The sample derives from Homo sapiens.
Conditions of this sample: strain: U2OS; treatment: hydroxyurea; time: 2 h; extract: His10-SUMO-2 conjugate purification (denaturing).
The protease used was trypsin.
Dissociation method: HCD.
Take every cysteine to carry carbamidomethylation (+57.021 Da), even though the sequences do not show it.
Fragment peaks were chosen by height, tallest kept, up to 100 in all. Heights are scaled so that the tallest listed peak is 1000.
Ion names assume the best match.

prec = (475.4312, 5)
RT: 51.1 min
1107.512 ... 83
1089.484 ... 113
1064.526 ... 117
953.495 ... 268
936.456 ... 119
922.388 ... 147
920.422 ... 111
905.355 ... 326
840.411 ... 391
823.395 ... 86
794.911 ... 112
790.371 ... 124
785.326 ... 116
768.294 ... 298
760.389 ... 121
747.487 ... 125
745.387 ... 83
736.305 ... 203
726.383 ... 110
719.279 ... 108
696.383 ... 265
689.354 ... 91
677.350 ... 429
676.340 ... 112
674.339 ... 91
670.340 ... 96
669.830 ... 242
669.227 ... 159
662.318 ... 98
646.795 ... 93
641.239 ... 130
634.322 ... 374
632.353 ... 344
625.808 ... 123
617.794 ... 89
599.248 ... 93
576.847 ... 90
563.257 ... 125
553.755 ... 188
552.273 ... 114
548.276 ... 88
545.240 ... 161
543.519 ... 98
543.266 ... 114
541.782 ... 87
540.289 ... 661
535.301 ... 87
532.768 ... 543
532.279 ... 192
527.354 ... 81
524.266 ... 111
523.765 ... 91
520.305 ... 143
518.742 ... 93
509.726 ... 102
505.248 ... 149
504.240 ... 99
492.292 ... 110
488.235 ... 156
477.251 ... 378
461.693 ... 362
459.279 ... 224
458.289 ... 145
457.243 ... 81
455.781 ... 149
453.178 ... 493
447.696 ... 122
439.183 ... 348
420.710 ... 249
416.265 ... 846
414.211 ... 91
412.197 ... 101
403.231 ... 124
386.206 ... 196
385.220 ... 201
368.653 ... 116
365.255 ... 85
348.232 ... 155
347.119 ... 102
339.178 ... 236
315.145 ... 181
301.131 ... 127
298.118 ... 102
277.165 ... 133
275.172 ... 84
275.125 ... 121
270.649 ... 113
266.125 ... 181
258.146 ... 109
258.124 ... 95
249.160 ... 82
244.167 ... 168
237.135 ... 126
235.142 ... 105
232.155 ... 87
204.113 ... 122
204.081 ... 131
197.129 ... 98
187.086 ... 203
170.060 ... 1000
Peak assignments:
* 275.172 = y2
* 403.231 = y3
* 540.289 = y4
* 270.649 = y4^2
* 677.350 = y5
* 339.178 = y5^2
* 840.411 = y6
* 420.710 = y6^2
* 953.495 = y7
* 477.251 = y7^2
* 634.322 = y9^2
* 726.383 = y11^2
* 794.911 = y12^2
* 676.340 = y16^3
* 347.119 = b2
* 785.326 = b6
* 922.388 = b7
* 461.693 = b7^2
* 553.755 = b9^2
* 646.795 = b10^2
* 258.146 = y2-NH3
* 385.220 = y3-H2O
* 386.206 = y3-NH3
* 823.395 = y6-NH3
* 412.197 = y6-NH3^2
* 1064.526 = y8-NH3
* 532.768 = y8-NH3^2
* 625.808 = y9-NH3^2
* 414.211 = IYH internal
Peptide: WCAMHVHIAWQIYHHQQK, confident, 99%
Chemical formula: C109H153N33O24S2 | Error: -0.5 ppm | Matched intensity: 35% | Bond coverage: 11 of 17 | Protein: Autism susceptibility gene 2 protein (AUTS2, Q8WXX7) | Residues: 649-666 | Protein's organism: Homo sapiens